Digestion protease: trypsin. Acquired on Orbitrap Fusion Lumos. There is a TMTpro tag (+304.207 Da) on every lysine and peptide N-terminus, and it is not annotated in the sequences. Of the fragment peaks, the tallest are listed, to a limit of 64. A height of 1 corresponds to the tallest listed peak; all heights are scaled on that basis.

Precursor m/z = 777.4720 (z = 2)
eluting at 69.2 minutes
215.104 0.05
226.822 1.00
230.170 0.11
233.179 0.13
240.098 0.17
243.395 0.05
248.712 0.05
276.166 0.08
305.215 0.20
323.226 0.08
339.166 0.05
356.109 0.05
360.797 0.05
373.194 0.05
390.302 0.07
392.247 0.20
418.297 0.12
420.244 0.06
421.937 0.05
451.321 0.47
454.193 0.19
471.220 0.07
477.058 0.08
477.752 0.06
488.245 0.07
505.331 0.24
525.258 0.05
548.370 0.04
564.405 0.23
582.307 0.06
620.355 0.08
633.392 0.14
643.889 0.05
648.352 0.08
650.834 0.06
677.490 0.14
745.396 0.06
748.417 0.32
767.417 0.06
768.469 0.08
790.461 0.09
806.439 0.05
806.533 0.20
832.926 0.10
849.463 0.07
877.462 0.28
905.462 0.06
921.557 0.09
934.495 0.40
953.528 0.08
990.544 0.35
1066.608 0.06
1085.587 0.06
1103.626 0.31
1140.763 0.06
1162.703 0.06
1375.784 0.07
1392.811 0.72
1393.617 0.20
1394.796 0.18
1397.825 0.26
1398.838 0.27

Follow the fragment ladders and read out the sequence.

Precursor neutral mass is 1552.929 Da (m/z 777.4720, charge state 2+).

y ladder as read from the C-terminus, with water plus a proton (19.018) as the base:
y1 451.321: +432.303 = K(+304.21)
y2 564.405: +113.084 = L/I
y3 677.490: +113.085 = L/I
y4 806.533: +129.043 = E
y5 921.557: +115.024 = D
y7 1162.703: +241.146 = a mass that would fit L/I + Q
Difference between MH+ and the last y ion: 391.23 = S with the terminal +304.21

b-ion ladder, read starting at the N-terminus, from a single proton (1.007):
b1 392.247: +391.240 = S with the terminal +304.21
b2 505.331: +113.084 = L/I
b3 633.392: +128.061 = Q
b4 748.417: +115.025 = D
b5 877.462: +129.045 = E
b6 990.544: +113.082 = L/I
b7 1103.626: +113.082 = L/I
Subtract the last b ion from the whole peptide (MH+, less water): 432.30 = K(+304.21)

Matched to SLQDELLK, 1552.932 Da calc. Note that the steps do not separate L from I.

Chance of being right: 0.99
Peak identities: 451.321: y_1, 990.544: b_6, 748.417: b_4, 1103.626: b_7, 877.462: b_5, 505.331: b_2, 564.405: y_2, 305.215: cleaved tag, 806.533: y_4, 392.247: b_1, 677.490: y_3, 633.392: b_3, 921.557: y_5, 768.469: parent-H2O^2, 849.463: a_5, 1162.703: y_7
Probably mixed in: LSDGIYLPTDR (2+), giving 488.245: y_4, 620.355: b_3, 790.461: b_5, 934.495: y_8, 953.528: b_6, 1066.608: b_7